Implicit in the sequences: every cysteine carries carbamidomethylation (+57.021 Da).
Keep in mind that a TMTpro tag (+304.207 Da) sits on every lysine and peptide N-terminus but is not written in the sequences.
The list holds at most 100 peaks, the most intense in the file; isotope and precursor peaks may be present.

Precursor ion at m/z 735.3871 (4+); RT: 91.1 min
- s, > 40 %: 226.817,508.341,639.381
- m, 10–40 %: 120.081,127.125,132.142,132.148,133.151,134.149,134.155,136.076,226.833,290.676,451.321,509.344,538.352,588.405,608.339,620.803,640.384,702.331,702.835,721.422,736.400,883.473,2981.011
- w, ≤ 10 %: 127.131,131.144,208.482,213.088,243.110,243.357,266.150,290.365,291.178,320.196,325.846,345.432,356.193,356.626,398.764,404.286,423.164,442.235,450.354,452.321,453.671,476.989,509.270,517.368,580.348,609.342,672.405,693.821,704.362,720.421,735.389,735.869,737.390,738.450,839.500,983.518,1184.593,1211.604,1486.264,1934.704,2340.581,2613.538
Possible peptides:
- M[Oxidation]GVQFENNYILNQVETVMGK (90%)
PTMs: oxidation on M1 | Chemical formula: C117[13C]14H210N28[15N]4O39S2 | Monoisotopic mass: 2937.5225 Da | Precursor mass error: -1.1 ppm | Matched intensity: 46% | Bond coverage: 8 of 19 | Protein: ABC-type transport system involved in gliding motility (gldG, Q6MP41) | Position in protein: 312-331
Peak annotations:
ion	m/z
imm F	120.08
reporter ion	127.13
reporter ion	127.13
reporter ion	131.14
reporter ion	132.14
reporter ion	132.15
reporter ion	133.15
reporter ion	134.15
reporter ion	134.16
imm Y	136.08
y3(2+)	320.20
int. LNQ	356.19
y1	451.32
y1 iso1	452.32
y2	508.34
b2	509.27
y2 iso1	509.34
a3	580.35
b3	608.34
b3 iso1	609.34
y3	639.38
y3 iso1	640.38
y4-17	721.42
parent(4+)	735.39
y4	738.45
y5	839.50
b5	883.47

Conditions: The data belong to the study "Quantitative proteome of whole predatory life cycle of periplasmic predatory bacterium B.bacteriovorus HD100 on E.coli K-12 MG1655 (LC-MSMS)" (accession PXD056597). The biological material was derived from Bdellovibrio bacteriovorus HD100. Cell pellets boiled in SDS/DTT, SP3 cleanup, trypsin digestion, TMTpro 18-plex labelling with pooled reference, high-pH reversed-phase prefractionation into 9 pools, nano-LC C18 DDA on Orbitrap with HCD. For digestion, trypsin was used. For these measurements the instrument was Orbitrap Fusion Lumos.